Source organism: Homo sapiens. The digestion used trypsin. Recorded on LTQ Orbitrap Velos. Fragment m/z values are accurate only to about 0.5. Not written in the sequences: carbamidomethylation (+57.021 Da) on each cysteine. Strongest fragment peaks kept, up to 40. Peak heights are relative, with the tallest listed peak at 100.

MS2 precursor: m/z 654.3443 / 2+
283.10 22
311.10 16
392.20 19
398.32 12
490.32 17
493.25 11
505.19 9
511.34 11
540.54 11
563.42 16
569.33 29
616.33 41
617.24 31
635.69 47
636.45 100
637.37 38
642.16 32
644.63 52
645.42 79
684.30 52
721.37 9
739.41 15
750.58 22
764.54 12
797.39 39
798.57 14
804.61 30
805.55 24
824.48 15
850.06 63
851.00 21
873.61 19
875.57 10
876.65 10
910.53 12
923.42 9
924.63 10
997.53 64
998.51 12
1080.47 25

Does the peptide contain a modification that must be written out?
Yes, the peptide carries a SILAC label on K11.

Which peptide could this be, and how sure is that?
{"FYSLLDPSYAK[Label:2H(4)]": "99%"}

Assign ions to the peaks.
{"y5": 569.33, "y6": 684.30, "y7": 797.39, "y8": 910.53, "y9": 997.53, "b2": 311.10, "b4": 511.34, "b6": 739.41, "b8": 923.42, "b4-H2O": 493.25, "b6-H2O": 721.37, "a2": 283.10, "precursor-H2O 2+": 645.42, "y7 isotope": 798.57, "y9 isotope": 998.51}

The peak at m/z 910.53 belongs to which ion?
That peak, m/z 910.53, is y8: the last 8 residues (LLDPSYAK), charge 1+.

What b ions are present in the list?
b2, b4, b6 and b8.

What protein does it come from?
Dolichyl-diphosphooligosaccharide--protein glycosyltransferase subunit STT3A (STT3A, P46977), residues 330 to 340.

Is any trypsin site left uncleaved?
No site was missed.